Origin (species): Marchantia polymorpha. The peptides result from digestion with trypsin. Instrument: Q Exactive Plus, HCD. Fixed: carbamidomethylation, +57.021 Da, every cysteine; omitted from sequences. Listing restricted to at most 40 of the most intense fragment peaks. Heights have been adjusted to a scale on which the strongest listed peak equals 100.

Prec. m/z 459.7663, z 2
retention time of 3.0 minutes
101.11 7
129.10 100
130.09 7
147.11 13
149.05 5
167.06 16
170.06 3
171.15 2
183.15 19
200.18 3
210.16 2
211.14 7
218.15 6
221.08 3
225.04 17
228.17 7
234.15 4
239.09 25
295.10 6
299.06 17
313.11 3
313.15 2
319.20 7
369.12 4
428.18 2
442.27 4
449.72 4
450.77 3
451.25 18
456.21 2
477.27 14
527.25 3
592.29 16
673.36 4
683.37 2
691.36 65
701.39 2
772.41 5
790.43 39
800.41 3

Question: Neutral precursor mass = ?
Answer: That works out to 917.518 Da: (m/z − 1.00728) × 2.

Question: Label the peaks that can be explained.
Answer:
101.11 a1
129.10 y1-H2O
130.09 y1-NH3
147.11 y1
200.18 a2
210.16 b2-H2O
211.14 b2-NH3
218.15 y2
228.17 b2
319.20 y3
442.27 b4
451.25 p-NH3++
477.27 y5
592.29 y6
683.37 b7-H2O
691.36 y7
701.39 b7
772.41 b8
790.43 y8

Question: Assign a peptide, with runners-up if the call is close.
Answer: KVVDSATAK
Conf.: 0.99

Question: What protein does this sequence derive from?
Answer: Uncharacterized protein (AXG93_1860s1430, A0A176VFV6), residues 195 to 203.